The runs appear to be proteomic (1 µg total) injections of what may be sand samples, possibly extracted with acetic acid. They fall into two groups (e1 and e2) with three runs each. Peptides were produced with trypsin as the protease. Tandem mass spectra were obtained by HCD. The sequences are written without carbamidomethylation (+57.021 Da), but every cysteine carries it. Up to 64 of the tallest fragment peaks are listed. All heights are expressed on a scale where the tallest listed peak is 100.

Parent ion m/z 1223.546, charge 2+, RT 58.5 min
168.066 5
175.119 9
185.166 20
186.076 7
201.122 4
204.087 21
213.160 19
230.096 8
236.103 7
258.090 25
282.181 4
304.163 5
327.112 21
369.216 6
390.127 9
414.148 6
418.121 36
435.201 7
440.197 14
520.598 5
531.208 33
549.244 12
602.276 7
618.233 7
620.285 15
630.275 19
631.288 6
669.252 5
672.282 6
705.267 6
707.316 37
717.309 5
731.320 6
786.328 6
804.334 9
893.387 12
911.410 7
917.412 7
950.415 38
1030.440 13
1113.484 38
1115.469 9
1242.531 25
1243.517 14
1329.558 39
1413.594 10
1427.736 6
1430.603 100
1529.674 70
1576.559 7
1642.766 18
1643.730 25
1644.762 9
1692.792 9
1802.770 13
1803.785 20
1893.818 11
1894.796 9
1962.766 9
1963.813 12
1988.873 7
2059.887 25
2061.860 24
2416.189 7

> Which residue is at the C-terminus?
The residue is arginine (R).

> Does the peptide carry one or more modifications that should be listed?
Nope.

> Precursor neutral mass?
A neutral mass of 2445.077 Da follows from (m/z − 1.00728) × 2.

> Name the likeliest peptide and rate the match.
LVSSPCCIVTSEYGWSANMER
Est. probability: 99%

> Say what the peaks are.
175.12  y1+
185.17  a2+
201.12  int(VT)
213.16  b2+
230.10  int(PC-CO)
258.09  int(PC)
282.18  b3-H2O+
304.16  y2+
369.22  b4-H2O+
418.12  int(PCC)
435.20  y3+
531.21  int(PCCI)
549.24  y4+
602.28  y5-H2O+
620.29  y5+
630.28  int(PCCIV)
707.32  y6+
731.32  int(PCCIVT)
786.33  b7-H2O+
804.33  b7+
893.39  y7+
917.41  b8+
950.42  y8+
1030.44  y17++
1113.48  y9+
1242.53  y10+
1329.56  y11+
1413.59  y12-NH3+
1430.60  y12+
1529.67  y13+
1642.77  y14+
1802.77  y15+
1803.79  y15+ iso1
2059.89  y17+